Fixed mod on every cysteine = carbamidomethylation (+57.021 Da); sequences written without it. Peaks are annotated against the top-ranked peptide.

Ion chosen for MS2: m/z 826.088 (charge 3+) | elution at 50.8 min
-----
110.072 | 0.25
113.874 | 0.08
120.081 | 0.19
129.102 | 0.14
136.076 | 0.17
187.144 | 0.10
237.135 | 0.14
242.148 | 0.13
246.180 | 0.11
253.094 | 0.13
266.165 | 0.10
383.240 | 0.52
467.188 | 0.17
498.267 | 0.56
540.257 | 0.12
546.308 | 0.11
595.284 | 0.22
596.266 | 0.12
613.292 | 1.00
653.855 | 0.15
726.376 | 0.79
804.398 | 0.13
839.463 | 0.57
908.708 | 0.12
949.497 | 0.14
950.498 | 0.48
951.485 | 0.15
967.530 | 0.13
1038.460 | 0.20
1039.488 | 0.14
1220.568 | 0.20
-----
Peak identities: 246.18 is y2 +VK | 383.24 is y3 +H | 498.27 is y4 +D | 613.29 is y5 +N[Deamidated] | 726.38 is y6 +I | 839.46 is y7 +L | 967.53 is y8 +Q | 1038.46 is b8 | 129.10 is y1-H2O | 595.28 is y5-H2O | 596.27 is y5-NH3 | 949.50 is y8-H2O | 950.50 is y8-NH3 | 1220.57 is b10-H2O | 237.14 is int(HV) | 242.15 is int(IQ) | 253.09 is int(DH) | 467.19 is int(N[Deamidated]DHV) | 110.07 is imm(H) | 120.08 is imm(F) | 136.08 is imm(Y)
Call: LFHTNFYDTVGTIQLIN[Deamidated]DHVK 90%
Mods: deamidation on N17
Chemical formula: C114H170N28O34
Bonds covered: 8 of 20
Residues whose order the peaks leave open: L1-D8, T9-I13, V20-K21

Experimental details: The sample material stems from Homo sapiens. The digesting enzyme was trypsin. Fragmentation was carried out by HCD.